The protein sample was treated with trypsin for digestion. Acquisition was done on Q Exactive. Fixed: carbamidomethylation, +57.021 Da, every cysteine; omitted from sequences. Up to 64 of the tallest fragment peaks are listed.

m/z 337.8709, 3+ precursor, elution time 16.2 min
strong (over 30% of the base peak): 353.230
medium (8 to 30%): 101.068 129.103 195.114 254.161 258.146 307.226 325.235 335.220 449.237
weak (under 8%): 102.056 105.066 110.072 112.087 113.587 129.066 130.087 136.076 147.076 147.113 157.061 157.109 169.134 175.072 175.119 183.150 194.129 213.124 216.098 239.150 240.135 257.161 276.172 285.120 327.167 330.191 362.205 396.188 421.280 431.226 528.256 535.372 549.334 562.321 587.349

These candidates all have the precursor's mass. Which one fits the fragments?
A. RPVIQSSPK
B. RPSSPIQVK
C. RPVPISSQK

Choose C, RPVPISSQK.

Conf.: 99%
Labelled peaks: [(112.087, "imm R-NH3"), (129.103, "y1-H2O"), (130.087, "y1-NH3"), (147.076, "int(SS-CO)"), (147.113, "y1"), (157.061, "int(SS-H2O)"), (175.072, "int(SS)"), (216.098, "int(SQ)"), (254.161, "b2"), (257.161, "y2-H2O"), (258.146, "y2-NH3"), (325.235, "a3"), (330.191, "y6(2+)"), (335.220, "b3-H2O"), (353.230, "b3"), (362.205, "y3"), (431.226, "y4-H2O"), (449.237, "y4"), (562.321, "y5")]